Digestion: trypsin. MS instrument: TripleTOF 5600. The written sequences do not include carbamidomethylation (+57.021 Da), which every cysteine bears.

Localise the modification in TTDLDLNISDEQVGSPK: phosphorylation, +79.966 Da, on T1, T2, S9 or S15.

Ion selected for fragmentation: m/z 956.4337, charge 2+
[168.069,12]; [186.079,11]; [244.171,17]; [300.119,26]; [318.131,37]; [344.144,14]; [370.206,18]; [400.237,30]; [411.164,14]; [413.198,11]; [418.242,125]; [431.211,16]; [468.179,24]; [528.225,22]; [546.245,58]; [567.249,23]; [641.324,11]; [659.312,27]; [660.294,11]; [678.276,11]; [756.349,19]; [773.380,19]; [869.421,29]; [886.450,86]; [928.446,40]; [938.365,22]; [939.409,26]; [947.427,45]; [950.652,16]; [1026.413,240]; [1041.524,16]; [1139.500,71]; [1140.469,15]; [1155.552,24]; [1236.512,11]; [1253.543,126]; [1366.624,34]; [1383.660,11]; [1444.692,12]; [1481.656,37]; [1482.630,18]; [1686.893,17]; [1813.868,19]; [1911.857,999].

The evidence from y3 at 411.164, y4 at 468.179 and y5 at 567.249 fits S15 and not S9. The fragment evidence, b8 at 886.450, y9 at 1026.413 and y11 at 1253.543, agrees with S15 but not with T2. Judged by b8 at 886.450, y9 at 1026.413 and y11 at 1253.543, the fit is to S15 and not to T1. The modification sits at S15, so the peptide is TTDLDLNISDEQVGS(ph)PK.

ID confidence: near certain
Peak annotations:
mz,ion
1911.857,p
1026.413,y9
1253.543,y11
886.450,b8
1139.500,y10
546.245,b5
947.427,p-H2O²⁺
928.446,y9-H3PO4
318.131,b3
1481.656,y13
1366.624,y12
869.421,b8-NH3
659.312,b6
300.119,b3-H2O
468.179,y4
1155.552,y11-H3PO4
567.249,y5
528.225,b5-H2O
756.349,b7-NH3
773.380,b7
370.206,y4-H3PO4
431.211,b4
1041.524,y10-H3PO4
344.144,internal DLD
411.164,y3
1444.692,b13
678.276,y6-NH3
1383.660,y13-H3PO4
413.198,b4-H2O
641.324,b6-H2O
1236.512,y11-NH3